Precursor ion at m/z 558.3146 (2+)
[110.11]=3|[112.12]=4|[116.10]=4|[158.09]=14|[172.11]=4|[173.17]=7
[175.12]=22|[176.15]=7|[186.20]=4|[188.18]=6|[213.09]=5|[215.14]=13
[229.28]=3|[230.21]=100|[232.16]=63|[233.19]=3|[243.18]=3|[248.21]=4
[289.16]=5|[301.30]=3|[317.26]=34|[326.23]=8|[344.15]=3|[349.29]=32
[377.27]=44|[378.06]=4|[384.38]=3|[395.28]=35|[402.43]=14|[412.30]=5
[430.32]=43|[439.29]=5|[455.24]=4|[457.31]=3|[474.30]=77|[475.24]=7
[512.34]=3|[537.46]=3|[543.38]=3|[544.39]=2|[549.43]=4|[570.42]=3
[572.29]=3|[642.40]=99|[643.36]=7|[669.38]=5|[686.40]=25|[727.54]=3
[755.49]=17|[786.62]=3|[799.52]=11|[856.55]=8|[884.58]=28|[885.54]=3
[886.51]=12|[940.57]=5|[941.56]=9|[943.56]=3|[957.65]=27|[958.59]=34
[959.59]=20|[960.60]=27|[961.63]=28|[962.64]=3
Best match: [+229.1629]-SLPDLEGR (almost certain)
PTMs: a TMT 6/10/11-plex tag on the N-terminus | Formula: C45[13C]4H83N12[15N]O16 | Monoisotopic mass: 1114.6185 Da | Bonds covered: 6 of 7 | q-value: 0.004 | Source protein: 26S proteasome regulatory subunit 7 (PSMC2, P35998) | Cleavage: one end was not made by the enzyme | Residues whose order the peaks leave open: P3-D4
Identified fragments: 158.09 = y1-NH3; 175.12 = y1; 215.14 = y2-NH3; 232.16 = y2; 289.16 = a1; 317.26 = b1; 402.43 = a2; 412.30 = b2-H2O; 430.32 = b2; 457.31 = y4-NH3; 474.30 = y4; 475.24 = y4+i; 549.43 = parent-H2O(2+); 572.29 = y5-NH3; 642.40 = b4; 643.36 = b4+i; 669.38 = y6-NH3; 686.40 = y6; 727.54 = a5; 755.49 = b5; 799.52 = y7; 856.55 = a6; 884.58 = b6; 885.54 = b6+i; 941.56 = b7

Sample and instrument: Sampled organism(s): Homo sapiens. The digest was prepared with trypsin. Fragmentation by HCD; spectra measured on Orbitrap Fusion. Fragment m/z values are accurate only to about 0.5.